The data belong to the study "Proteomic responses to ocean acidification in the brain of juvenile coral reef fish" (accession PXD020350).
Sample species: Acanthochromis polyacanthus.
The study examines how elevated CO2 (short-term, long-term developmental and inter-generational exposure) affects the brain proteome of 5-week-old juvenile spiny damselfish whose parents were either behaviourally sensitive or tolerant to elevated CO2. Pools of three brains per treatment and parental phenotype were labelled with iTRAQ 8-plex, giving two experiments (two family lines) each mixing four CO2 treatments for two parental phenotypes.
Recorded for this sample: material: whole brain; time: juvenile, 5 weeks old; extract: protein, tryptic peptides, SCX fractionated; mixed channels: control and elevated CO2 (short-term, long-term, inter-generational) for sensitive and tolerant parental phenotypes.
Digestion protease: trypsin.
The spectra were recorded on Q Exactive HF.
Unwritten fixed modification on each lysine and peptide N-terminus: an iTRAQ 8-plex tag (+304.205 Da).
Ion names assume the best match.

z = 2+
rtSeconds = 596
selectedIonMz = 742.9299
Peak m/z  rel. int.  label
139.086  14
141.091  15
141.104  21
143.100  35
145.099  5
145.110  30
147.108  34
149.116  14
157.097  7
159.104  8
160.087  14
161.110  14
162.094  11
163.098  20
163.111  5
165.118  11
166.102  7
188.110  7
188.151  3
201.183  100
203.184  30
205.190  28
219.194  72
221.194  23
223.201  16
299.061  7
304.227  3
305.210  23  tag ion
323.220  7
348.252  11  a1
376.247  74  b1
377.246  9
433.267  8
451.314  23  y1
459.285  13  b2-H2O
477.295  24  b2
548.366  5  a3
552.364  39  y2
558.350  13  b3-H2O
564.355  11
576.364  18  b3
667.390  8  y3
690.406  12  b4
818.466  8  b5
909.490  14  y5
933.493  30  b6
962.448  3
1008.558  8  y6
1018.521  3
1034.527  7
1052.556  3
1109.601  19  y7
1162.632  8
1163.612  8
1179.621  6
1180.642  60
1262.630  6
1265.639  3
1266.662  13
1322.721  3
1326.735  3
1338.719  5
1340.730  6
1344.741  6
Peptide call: ATVNQDTK
Probability: 99%
Modifications: only the fixed ones
Monoisotopic mass: 1483.8456 Da
Mass error: -0.2 ppm
Bonds covered: 7 of 7
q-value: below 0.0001
Order not fixed by the main ion series: none